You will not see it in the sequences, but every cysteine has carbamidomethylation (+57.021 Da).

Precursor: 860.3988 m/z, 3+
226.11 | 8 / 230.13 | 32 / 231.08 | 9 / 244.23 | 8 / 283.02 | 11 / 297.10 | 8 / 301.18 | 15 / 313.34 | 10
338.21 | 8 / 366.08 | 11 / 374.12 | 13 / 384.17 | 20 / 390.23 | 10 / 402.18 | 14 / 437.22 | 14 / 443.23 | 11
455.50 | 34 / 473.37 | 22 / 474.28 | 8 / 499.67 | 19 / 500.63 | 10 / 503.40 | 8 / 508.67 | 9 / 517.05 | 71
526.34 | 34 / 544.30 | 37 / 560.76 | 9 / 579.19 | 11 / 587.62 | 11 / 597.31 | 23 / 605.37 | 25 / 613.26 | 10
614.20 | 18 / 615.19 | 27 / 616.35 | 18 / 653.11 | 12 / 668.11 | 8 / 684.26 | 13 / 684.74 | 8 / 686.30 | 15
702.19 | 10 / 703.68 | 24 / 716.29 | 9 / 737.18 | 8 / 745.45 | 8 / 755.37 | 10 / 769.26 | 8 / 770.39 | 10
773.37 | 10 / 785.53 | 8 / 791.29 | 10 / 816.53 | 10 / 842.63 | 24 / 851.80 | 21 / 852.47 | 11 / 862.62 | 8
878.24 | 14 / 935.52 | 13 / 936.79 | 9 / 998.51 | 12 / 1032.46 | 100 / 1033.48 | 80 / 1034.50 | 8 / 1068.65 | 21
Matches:
  SAAATAAASAATAASAASGSPGSGEGSAGGEK (0.99)
Modified residues: none; Error: +0.1 ppm; Share of listed intensity explained: 64%; Cleavages seen: 13 of 31; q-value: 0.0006; Protein match: Transcription intermediary factor 1-beta (Trim28, Q62318); Neutral mass: 2578.175 Da
Peak assignments: b3 230.13, b4 301.18, b5-H2O 384.17, y4 390.23, b5 402.18, y5-H2O 443.23, b6 or b12 2+ 473.37, y12 2+ 517.05, b7-H2O 526.34, b7 544.30, b8-H2O 597.31, y7 605.37, b8 615.19, y16 2+ 668.11, b9-H2O 684.26, b9 or b18 2+ 702.19, y17 2+ 703.68, y8-H2O 716.29, a10 745.45, b10-H2O 755.37, b10 or y9-H2O 773.37, y9 791.29, b22-H2O 2+ 842.63, b22 2+ 851.80, y10 878.24, y11 935.52, b13-H2O 998.51, y12 1032.46, y12 isotope 1033.48

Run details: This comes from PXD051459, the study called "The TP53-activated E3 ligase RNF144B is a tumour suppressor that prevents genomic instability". Sample origin: Mus musculus. Conditions of this sample: material: oncogene-expressing (E1A, HRas G12V) mouse embryonic fibroblasts; genotype: Rnf144b knockdown (shRNA); medium: DMEM with 10% FBS. The peptides result from digestion with trypsin. How were the spectra acquired? On Orbitrap Eclipse, using HCD. Low-resolution MS/MS; allow 0.5 m/z on fragment masses.